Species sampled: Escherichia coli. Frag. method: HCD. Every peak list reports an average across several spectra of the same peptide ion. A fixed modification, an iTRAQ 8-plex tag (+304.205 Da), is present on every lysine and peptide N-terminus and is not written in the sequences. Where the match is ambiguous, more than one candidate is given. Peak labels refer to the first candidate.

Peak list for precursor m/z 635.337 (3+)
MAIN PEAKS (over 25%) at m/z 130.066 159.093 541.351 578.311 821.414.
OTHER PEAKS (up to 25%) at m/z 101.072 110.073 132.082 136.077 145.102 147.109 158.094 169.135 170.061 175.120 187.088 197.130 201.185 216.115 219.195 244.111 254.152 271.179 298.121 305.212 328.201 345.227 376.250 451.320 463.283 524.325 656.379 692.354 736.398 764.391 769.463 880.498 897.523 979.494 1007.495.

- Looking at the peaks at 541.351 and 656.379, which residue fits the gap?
  The observed gap, 115.028, agrees with the residue mass of aspartate (D), 115.027.

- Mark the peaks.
  immonium Q at 101.072, y(1)-NH3 at 158.094, immonium W at 159.093, internal-PV-CO at 169.135, y(1) at 175.120, internal-PV at 197.130, internal-WG-CO at 216.115, internal-WG at 244.111, internal-PVG at 254.152, y(5)(2+) at 271.179, intact tag at 305.212, y(3)-NH3 at 328.201, y(3) at 345.227, b(1) at 376.250, b(2) at 463.283, y(5)-NH3 at 524.325, y(5) at 541.351, b(3) at 578.311, y(6) at 656.379, a(4) at 736.398, b(4) at 764.391, y(7) at 769.463, b(5) at 821.414, y(8)-NH3 at 880.498, y(8) at 897.523, a(6) at 979.494, b(6) at 1007.495

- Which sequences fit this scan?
  ASDWGWQIDPVGLR
Reliability: almost certain
Other contenders: none close

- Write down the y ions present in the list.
  y1, y3, y5, y6, y7 and y8.